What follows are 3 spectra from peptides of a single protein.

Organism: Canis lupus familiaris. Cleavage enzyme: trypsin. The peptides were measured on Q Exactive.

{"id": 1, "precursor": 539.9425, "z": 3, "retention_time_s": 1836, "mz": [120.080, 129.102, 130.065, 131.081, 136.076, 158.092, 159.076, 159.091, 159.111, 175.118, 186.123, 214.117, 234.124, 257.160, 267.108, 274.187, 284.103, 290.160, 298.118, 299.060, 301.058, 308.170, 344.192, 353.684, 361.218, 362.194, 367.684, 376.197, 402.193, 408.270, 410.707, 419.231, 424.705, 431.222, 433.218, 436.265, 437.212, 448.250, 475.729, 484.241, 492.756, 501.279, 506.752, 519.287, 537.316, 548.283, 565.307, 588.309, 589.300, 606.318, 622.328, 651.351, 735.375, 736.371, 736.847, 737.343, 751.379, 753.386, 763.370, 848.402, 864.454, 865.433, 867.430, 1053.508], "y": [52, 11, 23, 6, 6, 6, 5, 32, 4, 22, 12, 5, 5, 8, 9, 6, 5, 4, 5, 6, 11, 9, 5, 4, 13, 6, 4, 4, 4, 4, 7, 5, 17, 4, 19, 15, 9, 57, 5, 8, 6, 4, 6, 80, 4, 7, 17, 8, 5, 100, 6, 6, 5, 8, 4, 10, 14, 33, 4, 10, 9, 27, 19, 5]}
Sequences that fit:
  KGIHEWNFSASSVR - 99%
Fragment matches: 606.318 y6+, 519.287 y5+, 448.250 y4+, 120.080 imm(F), 753.386 y7+, 159.091 imm(W), 865.433 b7+, 175.118 y1+, 867.430 y8+, 433.218 b7++, 565.307 b5+, 424.705 b7-NH3++, 436.265 b4+, 751.379 b6+, 361.218 y3+, 186.123 b2+, 848.402 b7-NH3+, 267.108 int. HE, 437.212 int. GIHE, 308.170 int. GIH, 257.160 y2-NH3+, 588.309 y6-H2O+, 548.283 b5-NH3+, 506.752 b8++, 131.081 int. SA-CO, 158.092 y1-NH3+, 274.187 y2+, 159.076 int. SA, 344.192 y3-NH3+, 735.375 y7-H2O+, 1053.508 y9+, 431.222 y4-NH3+, 408.270 a4+, 376.197 b6++, 501.279 y5-H2O+, 736.847 y13-NH3++, 367.684 b6-NH3++, 537.316 a5+

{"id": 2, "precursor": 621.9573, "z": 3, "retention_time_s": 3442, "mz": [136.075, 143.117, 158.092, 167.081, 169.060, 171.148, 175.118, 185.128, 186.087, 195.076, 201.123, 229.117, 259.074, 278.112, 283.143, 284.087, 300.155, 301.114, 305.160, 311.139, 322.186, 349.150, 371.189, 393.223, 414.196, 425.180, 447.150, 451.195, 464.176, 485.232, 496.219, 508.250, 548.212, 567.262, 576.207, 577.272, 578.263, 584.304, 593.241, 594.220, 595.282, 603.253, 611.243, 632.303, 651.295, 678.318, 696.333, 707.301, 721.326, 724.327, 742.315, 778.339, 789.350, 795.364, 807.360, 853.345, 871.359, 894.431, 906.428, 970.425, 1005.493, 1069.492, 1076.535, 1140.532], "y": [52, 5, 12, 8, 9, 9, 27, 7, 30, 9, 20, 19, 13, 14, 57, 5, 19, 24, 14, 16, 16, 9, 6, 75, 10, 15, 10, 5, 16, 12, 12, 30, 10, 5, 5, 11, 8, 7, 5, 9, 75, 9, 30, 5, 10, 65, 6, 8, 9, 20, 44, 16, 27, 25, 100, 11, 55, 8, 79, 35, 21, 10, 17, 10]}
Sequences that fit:
  FYNADIAVVEM(ox)SDAFR - 99%
Fragment matches: 807.360 y7-CH4SO+, 906.428 y8-CH4SO+, 595.282 y5+, 393.223 y3+, 678.318 y6-CH4SO+, 283.143 a2+, 871.359 y7+, 136.075 imm(Y), 742.315 y6+, 970.425 y8+, 186.087 int. NA, 508.250 y4+, 611.243 b5+, 175.118 y1+, 795.364 b7+, 301.114 int. NAD, 1005.493 y9-CH4SO+, 201.123 int. DI-CO, 724.327 b6+, 229.117 int. DI, 300.155 int. ADI, 1076.535 y10-CH4SO+, 322.186 y2+, 778.339 b7-NH3+, 464.176 int. YNAD, 311.139 b2+, 425.180 b3+, 278.112 int. YN, 305.160 y2-NH3+, 496.219 b4+, 158.092 y1-NH3+, 577.272 y5-H2O+, 853.345 y7-H2O+, 1140.532 y10+, 1069.492 y9+, 414.196 int. NADI, 594.220 b5-NH3+, 349.150 int. YNA, 707.301 b6-NH3+, 894.431 b8+, 185.128 int. IA, 371.189 int. ADIA, 696.333 a6+

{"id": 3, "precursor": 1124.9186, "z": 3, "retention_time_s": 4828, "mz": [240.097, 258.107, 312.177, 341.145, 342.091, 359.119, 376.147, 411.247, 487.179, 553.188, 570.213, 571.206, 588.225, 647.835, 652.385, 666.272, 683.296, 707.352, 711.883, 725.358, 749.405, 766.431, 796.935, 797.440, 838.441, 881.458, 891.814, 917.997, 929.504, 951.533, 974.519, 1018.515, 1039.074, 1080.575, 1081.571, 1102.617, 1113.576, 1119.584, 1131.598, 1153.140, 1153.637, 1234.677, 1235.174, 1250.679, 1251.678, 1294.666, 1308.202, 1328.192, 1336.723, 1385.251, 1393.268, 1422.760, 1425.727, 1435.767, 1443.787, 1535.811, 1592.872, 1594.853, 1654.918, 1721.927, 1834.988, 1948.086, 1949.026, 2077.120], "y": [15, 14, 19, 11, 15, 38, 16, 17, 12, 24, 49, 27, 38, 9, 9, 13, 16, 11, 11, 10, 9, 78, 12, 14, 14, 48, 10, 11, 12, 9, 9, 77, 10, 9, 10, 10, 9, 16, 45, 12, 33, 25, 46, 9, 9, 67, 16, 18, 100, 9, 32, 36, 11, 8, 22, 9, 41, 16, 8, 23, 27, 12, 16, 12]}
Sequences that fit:
  DNEQTIGFYTKQILEGLKYLHDNQIVHR - 99%
Fragment matches: 1336.723 y22++, 766.431 y6+, 1018.515 y8+, 1294.666 y10+, 570.213 b5-H2O+, 881.458 y7+, 1235.174 y20++ isotope, 1131.598 y9+, 1592.872 y13+, 588.225 b5+, 359.119 b3+, 1422.760 y11+, 1393.268 y23++, 571.206 b5-NH3+, 1834.988 y15+, 1234.677 y20++, 1721.927 y14+, 1443.787 y24++, 312.177 y2+, 1328.192 y22-NH3++, 411.247 y3+, 683.296 b6-H2O+, 1308.202 y21++, 342.091 b3-NH3+, 240.097 int. EQ-H2O, 797.440 y13++ isotope, 258.107 int. EQ, 487.179 b4+, 1153.140 y19++, 796.935 y13++, 1948.086 y16+, 917.997 y15++, 711.883 y11++, 1102.617 y18++, 652.385 y5+, 1113.576 y9-H2O+, 749.405 y6-NH3+, 647.835 y10++

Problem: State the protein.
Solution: mitogen-activated protein kinase kinase kinase (MAP3K5, A0A8C0M897).

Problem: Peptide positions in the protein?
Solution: FYNADIAVVEMSDAFR (138-153), KGIHEWNFSASSVR (589-602), DNEQTIGFYTKQILEGLKYLHDNQIVHR (767-794).

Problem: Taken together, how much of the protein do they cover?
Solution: They account for 58 of the protein's 1383 residues (4%).